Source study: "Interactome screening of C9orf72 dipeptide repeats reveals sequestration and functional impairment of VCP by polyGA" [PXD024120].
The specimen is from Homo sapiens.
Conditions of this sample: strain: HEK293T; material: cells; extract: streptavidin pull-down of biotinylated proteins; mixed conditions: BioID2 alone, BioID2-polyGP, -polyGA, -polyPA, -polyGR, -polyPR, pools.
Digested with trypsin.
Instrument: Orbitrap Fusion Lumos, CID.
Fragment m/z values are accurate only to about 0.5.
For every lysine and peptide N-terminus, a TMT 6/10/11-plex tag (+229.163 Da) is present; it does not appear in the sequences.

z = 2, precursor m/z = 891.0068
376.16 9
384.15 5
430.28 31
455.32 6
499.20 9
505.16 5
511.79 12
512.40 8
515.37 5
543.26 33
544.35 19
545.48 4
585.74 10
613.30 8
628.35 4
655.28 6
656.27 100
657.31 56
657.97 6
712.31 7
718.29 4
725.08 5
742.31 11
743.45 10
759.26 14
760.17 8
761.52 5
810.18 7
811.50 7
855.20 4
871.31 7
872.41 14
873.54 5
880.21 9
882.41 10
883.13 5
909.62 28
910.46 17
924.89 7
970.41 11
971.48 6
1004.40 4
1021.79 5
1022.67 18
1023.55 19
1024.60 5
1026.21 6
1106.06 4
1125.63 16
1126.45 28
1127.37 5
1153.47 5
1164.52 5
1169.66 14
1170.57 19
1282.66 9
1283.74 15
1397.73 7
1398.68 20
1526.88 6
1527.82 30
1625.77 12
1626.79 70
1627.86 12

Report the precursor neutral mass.
The m/z less the proton mass (1.00728), all multiplied by 2, is 1779.999 Da.

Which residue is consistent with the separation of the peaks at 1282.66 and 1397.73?
It works out to 115.07, which fits aspartate (D) (residue mass 115.03).

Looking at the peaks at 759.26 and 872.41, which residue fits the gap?
The separation is 113.15, consistent with leucine or isoleucine (L/I) at residue mass 113.08.

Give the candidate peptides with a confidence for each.
AEIIPGVLFIDEVH
Estimated confidence: confident, 99%
Close rivals: nothing close

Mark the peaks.
384.15 y3, 499.20 y4, 759.26 y6, 872.41 y7, 1125.63 y10, 430.28 b2, 543.26 b3, 656.27 b4, 909.62 b7, 1022.67 b8, 1169.66 b9, 1282.66 b10, 1397.73 b11, 1526.88 b12, 1625.77 b13, 742.31 y6-NH3, 515.37 a3, 628.35 a4, 657.31 b4+i, 760.17 y6+i, 873.54 y7+i, 910.46 b7+i